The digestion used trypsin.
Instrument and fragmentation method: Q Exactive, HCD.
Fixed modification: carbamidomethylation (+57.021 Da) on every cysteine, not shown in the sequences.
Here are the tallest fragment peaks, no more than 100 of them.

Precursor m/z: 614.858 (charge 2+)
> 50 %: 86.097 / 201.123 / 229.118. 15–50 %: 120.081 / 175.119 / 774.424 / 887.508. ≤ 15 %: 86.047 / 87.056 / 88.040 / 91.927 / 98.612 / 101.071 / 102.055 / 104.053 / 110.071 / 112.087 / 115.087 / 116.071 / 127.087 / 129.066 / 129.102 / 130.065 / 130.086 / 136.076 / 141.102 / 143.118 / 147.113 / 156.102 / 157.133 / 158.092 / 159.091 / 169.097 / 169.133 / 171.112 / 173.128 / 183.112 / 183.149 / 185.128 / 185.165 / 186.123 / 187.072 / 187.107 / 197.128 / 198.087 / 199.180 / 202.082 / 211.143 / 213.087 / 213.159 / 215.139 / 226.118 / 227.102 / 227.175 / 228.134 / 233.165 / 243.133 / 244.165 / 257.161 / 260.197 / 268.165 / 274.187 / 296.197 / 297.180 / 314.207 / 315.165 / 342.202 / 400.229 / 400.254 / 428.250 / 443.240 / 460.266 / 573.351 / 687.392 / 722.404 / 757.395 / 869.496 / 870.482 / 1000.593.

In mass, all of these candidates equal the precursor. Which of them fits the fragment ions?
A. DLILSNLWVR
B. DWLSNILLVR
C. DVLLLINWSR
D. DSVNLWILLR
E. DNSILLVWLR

Answer: A
b and y ion matches: 10 for A, 2 for B, 1 for C, 1 for D and 2 for E.

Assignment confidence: firm, 99%
Peak annotations:
- 86.097: imm. L/I
- 87.056: imm. N
- 88.040: a1
- 112.087: imm. R-NH3
- 158.092: y1-NH3
- 159.091: imm. W
- 175.119: y1
- 199.180: LI-CO internal
- 201.123: a2
- 202.082: SN internal
- 227.175: LI internal
- 228.134: NL internal
- 229.118: b2
- 257.161: y2-NH3
- 274.187: y2
- 314.207: a3
- 315.165: LSN internal
- 342.202: b3
- 428.250: ILSN internal
- 443.240: y3-NH3
- 460.266: y3
- 573.351: y4
- 687.392: y5
- 757.395: y6-NH3
- 774.424: y6
- 869.496: y7-H2O
- 870.482: y7-NH3
- 887.508: y7
- 1000.593: y8